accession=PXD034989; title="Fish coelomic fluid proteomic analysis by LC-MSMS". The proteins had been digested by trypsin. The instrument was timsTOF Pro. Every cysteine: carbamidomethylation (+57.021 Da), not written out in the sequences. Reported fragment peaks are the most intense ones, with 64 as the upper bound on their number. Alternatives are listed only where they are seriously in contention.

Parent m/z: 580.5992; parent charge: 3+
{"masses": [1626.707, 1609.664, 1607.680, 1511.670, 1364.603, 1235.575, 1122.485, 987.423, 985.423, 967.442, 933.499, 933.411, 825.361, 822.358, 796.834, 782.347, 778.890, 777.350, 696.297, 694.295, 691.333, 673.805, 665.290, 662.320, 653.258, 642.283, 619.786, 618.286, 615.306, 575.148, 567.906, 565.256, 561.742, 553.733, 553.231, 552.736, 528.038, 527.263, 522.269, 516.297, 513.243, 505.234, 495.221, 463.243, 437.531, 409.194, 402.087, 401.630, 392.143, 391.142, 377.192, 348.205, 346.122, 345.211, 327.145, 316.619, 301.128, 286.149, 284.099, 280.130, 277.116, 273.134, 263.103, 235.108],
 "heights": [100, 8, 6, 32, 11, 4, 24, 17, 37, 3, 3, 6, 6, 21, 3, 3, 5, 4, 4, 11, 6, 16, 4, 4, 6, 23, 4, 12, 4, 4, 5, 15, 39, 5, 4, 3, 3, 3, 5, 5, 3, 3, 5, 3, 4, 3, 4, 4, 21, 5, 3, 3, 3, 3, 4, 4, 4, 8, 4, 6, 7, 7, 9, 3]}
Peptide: VEFELHYQEMMQR
How sure: 99%
Modified residues: none; Calculated mass: 1738.7807 Da; Precursor mass error: -2.8 ppm; Bond coverage: 8 of 12; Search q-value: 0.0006; Observed mass: 1738.776 Da; Order not shown by the fragments: V1-E2, M10-R13
Assigned peaks:
565.26  y4
694.30  y5
822.36  y6
985.42  y7
1122.49  y8
561.74  y8^2
1235.58  y9
618.29  y9^2
1364.60  y10
1511.67  y11
505.23  b4
286.15  y2-17
552.74  y8-18^2
553.23  y8-17^2
673.81  y10-18^2
527.26  int FELH